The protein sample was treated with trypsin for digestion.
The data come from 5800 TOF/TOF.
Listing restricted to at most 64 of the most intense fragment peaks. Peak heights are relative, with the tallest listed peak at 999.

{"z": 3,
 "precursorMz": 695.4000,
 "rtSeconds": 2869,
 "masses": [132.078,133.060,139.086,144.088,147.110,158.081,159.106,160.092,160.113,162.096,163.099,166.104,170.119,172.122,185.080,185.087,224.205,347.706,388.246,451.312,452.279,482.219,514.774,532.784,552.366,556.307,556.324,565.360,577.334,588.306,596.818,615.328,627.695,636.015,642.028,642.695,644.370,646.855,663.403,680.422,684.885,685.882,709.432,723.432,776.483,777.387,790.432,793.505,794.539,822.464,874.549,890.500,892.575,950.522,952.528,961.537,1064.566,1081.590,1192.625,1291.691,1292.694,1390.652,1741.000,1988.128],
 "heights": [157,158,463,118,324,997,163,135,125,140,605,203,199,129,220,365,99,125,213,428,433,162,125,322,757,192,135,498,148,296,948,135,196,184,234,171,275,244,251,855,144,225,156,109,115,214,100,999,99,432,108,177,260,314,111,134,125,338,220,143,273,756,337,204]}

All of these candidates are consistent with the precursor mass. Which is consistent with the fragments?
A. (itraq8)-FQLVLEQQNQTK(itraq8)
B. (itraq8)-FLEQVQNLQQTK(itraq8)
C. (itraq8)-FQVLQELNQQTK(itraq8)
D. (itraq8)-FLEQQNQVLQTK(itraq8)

It is D, (itraq8)-FLEQQNQVLQTK(itraq8).

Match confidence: 0.99
Peak annotations:
* 451.31 = y1
* 452.28 = b1
* 552.37 = y2
* 565.36 = b2
* 663.40 = y3-NH3
* 680.42 = y3
* 776.48 = y4-NH3
* 793.51 = y4
* 822.46 = b4
* 892.58 = y5
* 950.52 = b5
* 1064.57 = b6
* 1192.63 = b7
* 1291.69 = b8